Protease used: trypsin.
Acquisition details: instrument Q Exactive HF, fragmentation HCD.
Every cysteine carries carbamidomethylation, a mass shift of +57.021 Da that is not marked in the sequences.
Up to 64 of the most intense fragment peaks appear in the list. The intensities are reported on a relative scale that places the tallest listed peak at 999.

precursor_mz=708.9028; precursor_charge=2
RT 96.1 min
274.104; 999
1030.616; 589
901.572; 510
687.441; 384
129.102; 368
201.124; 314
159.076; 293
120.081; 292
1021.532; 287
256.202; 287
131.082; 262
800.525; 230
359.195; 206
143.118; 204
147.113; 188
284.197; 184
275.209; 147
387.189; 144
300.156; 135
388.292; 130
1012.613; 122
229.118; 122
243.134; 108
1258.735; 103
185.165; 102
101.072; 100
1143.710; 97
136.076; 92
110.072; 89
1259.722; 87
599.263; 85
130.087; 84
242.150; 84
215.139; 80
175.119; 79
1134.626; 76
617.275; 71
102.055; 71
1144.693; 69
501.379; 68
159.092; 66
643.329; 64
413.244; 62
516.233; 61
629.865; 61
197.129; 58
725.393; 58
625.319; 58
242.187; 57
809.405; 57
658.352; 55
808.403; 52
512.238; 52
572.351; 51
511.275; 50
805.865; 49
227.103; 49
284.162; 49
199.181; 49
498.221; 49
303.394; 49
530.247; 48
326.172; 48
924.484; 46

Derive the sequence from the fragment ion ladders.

A neutral mass of 1415.791 Da follows from the precursor at m/z 708.9028 with charge 2+.

y series, reading in from the C-terminus, initial value water plus a proton (19.018):
y1 147.113: +128.095 = K
y2 275.209: +128.096 = K
y3 388.292: +113.083 = L/I
y4 501.379: +113.087 = L/I
y? 687.441: +186.062 = possibly W, or A + D, or E + G (order not shown)
y? 800.525: +113.084 = L/I
y? 901.572: +101.047 = T
y? 1030.616: +129.044 = E
y? 1143.710: +113.094 = L/I
y? 1258.735: +115.025 = D
From: last y ion; to: whole peptide (MH+); difference: 158.06 = possibly A + S, or G + T (order not shown)

Reading from the N-terminal end, the b series starts at a proton (1.007):
b2 159.076: +158.069 = possibly A + S, or G + T (order not shown)
b3 274.104: +115.028 = D
b4 387.189: +113.085 = L/I
b5 516.233: +129.044 = E
b6 617.275: +101.042 = T

Result: [158.069]DLETL[186.062]LLKK, incomplete where a mass is shown. I and L are not distinguished.

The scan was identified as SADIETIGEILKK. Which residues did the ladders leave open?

158.069 = SA (calculated 158.069)
186.062 = GE (calculated 186.064)
Total: 1415.787 Da calculated, 1415.791 Da from the precursor.

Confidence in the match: 0.99
Fragment assignments: 102.055 [imm(E)]; 129.102 [y1-H2O+]; 130.087 [y1-NH3+]; 131.082 [a2+]; 147.113 [y1+]; 159.076 [b2+]; 197.129 [TI-H2O internal]; 201.124 [DI-CO internal]; 215.139 [TI internal]; 229.118 [DI internal]; 242.187 [LK internal]; 243.134 [IE internal]; 274.104 [b3+]; 275.209 [y2+]; 300.156 [ADI internal]; 359.195 [a4+]; 387.189 [b4+]; 388.292 [y3+]; 498.221 [b5-H2O+]; 501.379 [y4+]; 516.233 [b5+]; 572.351 [y10++]; 599.263 [b6-H2O+]; 617.275 [b6+]; 629.865 [y11++]; 687.441 [y6+]; 800.525 [y7+]; 901.572 [y8+]; 1012.613 [y9-H2O+]; 1030.616 [y9+]; 1143.710 [y10+]; 1258.735 [y11+]